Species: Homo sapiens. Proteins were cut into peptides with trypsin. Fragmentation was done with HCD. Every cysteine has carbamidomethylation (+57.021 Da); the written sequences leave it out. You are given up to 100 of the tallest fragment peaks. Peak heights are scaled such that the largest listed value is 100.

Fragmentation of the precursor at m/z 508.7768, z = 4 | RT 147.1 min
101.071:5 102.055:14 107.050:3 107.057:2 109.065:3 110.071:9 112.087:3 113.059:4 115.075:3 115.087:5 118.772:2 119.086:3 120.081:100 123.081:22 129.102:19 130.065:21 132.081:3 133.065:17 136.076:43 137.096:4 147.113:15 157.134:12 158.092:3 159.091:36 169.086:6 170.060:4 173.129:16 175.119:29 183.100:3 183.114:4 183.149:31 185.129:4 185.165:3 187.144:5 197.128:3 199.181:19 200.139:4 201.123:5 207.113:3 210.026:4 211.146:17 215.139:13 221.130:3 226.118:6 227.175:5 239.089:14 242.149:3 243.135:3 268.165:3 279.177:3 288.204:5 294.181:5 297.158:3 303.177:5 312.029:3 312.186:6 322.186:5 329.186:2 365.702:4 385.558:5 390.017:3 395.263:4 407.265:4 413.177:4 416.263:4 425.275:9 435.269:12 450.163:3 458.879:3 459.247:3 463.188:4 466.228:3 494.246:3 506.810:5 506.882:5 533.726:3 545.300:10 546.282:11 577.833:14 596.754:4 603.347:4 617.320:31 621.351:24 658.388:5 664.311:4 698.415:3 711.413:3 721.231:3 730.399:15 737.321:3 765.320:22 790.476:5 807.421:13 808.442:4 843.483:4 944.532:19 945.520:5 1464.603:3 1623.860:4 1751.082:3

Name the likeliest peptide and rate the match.
KMDADGFLPITLIASFHR
Confidence: 0.90

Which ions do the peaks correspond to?
175.119 [y1+], 459.247 [y3+], 546.282 [y4+], 617.320 [y5+], 730.399 [y6+], 365.702 [y6++], 843.483 [y7+], 944.532 [y8+], 577.833 [y10++], 385.558 [y10+++], 765.320 [b7+], 158.092 [y1-NH3+], 425.275 [int(LPIT)], 110.071 [H immonium], 112.087 [R-NH3 immonium], 120.081 [F immonium]